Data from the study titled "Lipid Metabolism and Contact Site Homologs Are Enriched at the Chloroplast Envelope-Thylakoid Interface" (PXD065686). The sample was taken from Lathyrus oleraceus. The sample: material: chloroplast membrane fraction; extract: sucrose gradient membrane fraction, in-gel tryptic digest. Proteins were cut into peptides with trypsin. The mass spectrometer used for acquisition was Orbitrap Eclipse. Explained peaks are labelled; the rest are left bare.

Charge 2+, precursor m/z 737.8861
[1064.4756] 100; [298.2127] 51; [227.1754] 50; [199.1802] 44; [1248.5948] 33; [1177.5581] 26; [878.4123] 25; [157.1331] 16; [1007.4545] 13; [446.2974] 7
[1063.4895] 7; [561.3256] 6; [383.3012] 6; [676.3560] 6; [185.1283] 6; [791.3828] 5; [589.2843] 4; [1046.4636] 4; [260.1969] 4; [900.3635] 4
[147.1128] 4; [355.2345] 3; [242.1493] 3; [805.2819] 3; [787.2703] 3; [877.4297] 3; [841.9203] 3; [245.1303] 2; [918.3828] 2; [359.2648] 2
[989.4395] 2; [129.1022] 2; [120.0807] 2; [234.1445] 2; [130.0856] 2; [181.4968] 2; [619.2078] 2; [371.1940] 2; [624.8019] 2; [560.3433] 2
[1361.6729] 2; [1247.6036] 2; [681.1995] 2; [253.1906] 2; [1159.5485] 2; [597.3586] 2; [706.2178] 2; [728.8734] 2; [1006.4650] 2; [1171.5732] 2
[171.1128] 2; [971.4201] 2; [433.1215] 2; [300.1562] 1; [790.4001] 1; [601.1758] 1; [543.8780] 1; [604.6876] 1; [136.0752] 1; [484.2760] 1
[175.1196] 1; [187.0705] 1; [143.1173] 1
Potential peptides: no confident match
Part of the spectrum fits: ILAIGESDDNSVIK (2+, m/z 737.39): y1 147.1128, b2 227.1754, y2 260.1969, b3 298.2127, y3 359.2648, y4 446.2974, y5 560.3433, b6 597.3586, y8 877.4297, y9 1006.4650, y10 1063.4895, y12 1247.6036